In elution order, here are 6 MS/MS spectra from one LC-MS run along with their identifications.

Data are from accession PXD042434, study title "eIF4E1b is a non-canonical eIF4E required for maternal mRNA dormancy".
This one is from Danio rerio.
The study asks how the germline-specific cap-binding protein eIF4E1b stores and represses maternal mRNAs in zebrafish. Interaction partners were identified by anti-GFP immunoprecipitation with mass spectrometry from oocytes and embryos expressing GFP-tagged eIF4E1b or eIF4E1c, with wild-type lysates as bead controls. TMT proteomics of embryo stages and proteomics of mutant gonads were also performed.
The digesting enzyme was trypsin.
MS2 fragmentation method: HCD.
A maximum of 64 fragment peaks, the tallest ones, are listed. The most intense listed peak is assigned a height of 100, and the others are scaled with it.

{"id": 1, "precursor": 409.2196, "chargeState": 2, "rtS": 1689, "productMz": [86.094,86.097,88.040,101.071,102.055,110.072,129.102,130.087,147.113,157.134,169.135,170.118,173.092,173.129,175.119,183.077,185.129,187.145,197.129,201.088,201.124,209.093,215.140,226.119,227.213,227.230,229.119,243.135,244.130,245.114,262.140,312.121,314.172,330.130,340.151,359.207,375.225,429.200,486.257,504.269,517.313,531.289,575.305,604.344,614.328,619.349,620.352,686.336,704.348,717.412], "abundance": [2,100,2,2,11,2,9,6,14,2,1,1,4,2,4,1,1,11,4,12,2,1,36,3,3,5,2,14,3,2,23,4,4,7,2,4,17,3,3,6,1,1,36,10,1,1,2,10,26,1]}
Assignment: LEAELDK (confident)
Annotation:
imm(L/I) 86.097
imm(D) 88.040
imm(E) 102.055
y1-H2O 129.102
y1-NH3 130.087
y1 147.113
int EA-CO 173.092
int EA-H2O 183.077
int EA 201.088
int LD-CO 201.124
a2 215.140
int LD 229.119
b2 243.135
y2-H2O 244.130
y2-NH3 245.114
y2 262.140
int EAE-H2O 312.121
b3 314.172
int EAE 330.130
y3 375.225
int AELD 429.200
y4-H2O 486.257
y4 504.269
y5 575.305
y6-H2O 686.336
y6 704.348

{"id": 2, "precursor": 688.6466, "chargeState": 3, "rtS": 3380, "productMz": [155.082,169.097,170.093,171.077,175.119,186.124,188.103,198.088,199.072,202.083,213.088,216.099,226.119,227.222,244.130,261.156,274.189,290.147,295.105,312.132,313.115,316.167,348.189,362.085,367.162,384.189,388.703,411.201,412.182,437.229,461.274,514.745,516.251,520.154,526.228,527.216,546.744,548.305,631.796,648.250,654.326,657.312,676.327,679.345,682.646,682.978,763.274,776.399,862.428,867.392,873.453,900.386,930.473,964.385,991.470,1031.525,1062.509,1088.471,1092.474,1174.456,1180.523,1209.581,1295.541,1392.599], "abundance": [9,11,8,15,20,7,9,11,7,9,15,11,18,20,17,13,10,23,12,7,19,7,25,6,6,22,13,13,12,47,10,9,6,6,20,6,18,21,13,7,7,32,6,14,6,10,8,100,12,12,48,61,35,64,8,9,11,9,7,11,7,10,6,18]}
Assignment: QSNVDKPDC[+45.9877]TGPPMSLSNK (fairly confident)
Annotation:
int GP 155.082
a2 188.103
b2-H2O 198.088
b2-NH3 199.072
int SN 202.083
int PD 213.088
b2 216.099
y2-NH3 244.130
y2 261.156
b3-H2O 312.132
b3-NH3 313.115
y3 348.189
int PDC[+45.9877] 362.085
y7++ 388.703
b4-H2O 411.201
b4-NH3 412.182
y8++ 437.229
y4 461.274
int PMSLS 516.251
int PDC[+45.9877]TG 520.154
b5-H2O 526.228
b5-NH3 527.216
y5 548.305
b6-H2O 654.326
y6 679.345
parent-H2O+++ 682.646
parent-H2O+++ isotope 682.978
y7 776.399
b8-NH3 867.392
y8 873.453
y9 930.473
y10 1031.525
b11-NH3 1174.456
y11 1180.523
y12 1295.541
y13 1392.599

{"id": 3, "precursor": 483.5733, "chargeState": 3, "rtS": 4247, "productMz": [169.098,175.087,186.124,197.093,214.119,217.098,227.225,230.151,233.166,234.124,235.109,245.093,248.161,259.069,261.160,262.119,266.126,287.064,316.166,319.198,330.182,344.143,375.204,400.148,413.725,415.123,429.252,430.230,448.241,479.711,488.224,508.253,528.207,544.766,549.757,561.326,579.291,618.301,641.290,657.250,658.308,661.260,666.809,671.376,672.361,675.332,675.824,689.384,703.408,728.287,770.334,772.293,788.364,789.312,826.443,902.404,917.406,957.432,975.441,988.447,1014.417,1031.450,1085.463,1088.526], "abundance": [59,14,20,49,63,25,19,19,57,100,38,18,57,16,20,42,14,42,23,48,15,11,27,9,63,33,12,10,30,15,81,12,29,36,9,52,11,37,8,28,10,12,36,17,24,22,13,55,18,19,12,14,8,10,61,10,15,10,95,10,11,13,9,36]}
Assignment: VNFLC[+45.9877]HQLEATK (fairly confident)
Annotation:
a2 186.124
b2-NH3 197.093
b2 214.119
y2-H2O 230.151
int FL-CO 233.166
int NF-CO 234.124
y2 248.161
int C[+45.9877]H-CO 259.069
int FL 261.160
int NF 262.119
int HQ 266.126
int C[+45.9877]H 287.064
y3 319.198
int NFL 375.204
int LC[+45.9877]H 400.148
y7++ 413.725
int C[+45.9877]HQ 415.123
y4-H2O 430.230
y4 448.241
y8-NH3++ 479.711
y8++ 488.224
int HQLE 508.253
int LC[+45.9877]HQ 528.207
y9++ 544.766
y5 561.326
y10++ 618.301
y11-NH3++ 666.809
y6-H2O 671.376
y6-NH3 672.361
y6 689.384
y7 826.443
y8-H2O 957.432
y8 975.441
y9 1088.526

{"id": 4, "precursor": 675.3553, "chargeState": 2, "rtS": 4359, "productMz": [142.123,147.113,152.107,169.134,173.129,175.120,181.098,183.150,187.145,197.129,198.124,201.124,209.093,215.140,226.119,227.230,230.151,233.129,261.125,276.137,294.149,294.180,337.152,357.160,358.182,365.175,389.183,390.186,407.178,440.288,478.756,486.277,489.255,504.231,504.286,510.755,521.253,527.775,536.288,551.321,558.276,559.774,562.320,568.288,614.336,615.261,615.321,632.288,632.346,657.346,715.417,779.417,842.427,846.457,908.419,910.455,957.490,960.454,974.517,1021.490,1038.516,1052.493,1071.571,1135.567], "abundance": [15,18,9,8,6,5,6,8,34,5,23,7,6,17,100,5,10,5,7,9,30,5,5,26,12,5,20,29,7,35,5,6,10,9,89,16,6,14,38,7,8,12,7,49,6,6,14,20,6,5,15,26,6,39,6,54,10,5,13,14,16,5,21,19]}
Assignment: LTPQMFQPLM[Oxidation]K (confident)
Annotation:
y1 147.113
a2 187.145
b2-H2O 197.129
b2 215.140
y2-CH4SO 230.151
y2-H2O 276.137
y2 294.149
b3-H2O 294.180
int PQM 357.160
int PLM[Oxidation] 358.182
int QMF 407.178
y4-CH4SO 440.288
y4-H2O 486.277
int PQMF 504.231
y4 504.286
y9-CH4SO++ 536.288
y9-NH3++ 559.774
y9++ 568.288
y5-NH3 615.321
int PQMFQ 632.288
y5 632.346
y6-CH4SO 715.417
y6 779.417
y7-CH4SO 846.457
y7 910.455
y8-CH4SO 974.517
y8-NH3 1021.490
y8 1038.516
y9-CH4SO 1071.571
y9 1135.567

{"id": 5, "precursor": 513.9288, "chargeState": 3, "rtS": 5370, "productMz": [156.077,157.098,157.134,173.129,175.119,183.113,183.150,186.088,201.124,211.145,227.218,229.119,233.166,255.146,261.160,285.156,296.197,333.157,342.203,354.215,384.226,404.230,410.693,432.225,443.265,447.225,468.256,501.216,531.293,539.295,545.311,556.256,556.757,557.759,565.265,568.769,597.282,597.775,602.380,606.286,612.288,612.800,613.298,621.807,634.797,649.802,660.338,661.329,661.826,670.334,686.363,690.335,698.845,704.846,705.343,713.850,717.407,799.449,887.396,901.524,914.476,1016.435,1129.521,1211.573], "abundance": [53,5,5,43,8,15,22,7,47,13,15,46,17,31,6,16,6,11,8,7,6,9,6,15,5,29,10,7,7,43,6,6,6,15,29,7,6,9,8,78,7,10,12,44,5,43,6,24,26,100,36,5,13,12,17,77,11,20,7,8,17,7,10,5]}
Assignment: LSPNAEEVATFFSK (fairly confident)
Annotation:
a2 173.129
b2-H2O 183.113
b2 201.124
y12+++ 447.225
y11-H2O++ 612.800
y11-NH3++ 613.298
y11++ 621.807
y12-H2O++ 661.329
y12-NH3++ 661.826
y12++ 670.334
y13-H2O++ 704.846
y13-NH3++ 705.343
y13++ 713.850

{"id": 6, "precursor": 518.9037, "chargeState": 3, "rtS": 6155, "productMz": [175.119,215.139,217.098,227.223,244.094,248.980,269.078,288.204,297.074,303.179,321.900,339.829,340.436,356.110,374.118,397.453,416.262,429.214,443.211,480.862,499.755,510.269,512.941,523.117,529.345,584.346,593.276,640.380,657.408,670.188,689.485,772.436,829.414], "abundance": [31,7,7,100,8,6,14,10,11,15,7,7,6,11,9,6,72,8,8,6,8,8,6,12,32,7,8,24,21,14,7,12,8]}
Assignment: FC[+45.9877]EEDIDQILQR (fairly confident)
Annotation:
y1 175.119
int DQ 244.094
a2 269.078
b2 297.074
y2 303.179
int EED-H2O 356.110
int EED 374.118
y3 416.262
int C[+45.9877]EED 523.117
y4 529.345
y5-NH3 640.380
y5 657.408
b5 670.188
y6 772.436